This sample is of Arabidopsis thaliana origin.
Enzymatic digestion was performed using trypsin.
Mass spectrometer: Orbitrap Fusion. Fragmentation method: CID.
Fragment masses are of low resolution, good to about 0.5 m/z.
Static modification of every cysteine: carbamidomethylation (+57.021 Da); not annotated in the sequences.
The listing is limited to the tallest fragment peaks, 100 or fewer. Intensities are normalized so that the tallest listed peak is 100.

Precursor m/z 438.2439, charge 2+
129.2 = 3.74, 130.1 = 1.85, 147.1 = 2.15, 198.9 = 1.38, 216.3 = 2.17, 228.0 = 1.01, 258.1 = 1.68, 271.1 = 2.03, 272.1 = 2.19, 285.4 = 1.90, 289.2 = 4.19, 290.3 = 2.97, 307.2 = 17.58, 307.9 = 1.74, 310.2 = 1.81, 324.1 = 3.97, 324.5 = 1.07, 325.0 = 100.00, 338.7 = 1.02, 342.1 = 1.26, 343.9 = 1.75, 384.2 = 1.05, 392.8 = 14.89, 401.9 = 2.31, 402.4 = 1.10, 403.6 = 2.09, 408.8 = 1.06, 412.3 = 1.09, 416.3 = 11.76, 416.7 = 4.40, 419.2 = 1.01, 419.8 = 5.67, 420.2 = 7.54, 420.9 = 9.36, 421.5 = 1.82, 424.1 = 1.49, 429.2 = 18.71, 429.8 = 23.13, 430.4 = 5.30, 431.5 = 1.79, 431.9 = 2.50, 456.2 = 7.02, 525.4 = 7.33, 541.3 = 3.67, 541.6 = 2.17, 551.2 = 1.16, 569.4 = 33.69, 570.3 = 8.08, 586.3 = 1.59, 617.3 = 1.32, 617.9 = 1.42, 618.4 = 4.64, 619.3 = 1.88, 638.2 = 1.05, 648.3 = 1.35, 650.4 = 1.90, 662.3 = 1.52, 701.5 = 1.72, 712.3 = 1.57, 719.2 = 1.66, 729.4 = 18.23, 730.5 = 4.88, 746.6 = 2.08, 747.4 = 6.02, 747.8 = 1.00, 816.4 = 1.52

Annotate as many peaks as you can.
147.1 -> y1; 289.2 -> y2-H2O; 307.2 -> y2; 420.2 -> y3; 429.2 -> precursor-H2O++; 456.2 -> b4; 569.4 -> b5; 570.3 -> b5 M+1; 618.4 -> y5; 619.3 -> y5 M+1; 729.4 -> b6; 730.5 -> b6 M+1

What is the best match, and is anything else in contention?
RTPTICK
How sure: near certain
Not ruled out: n/a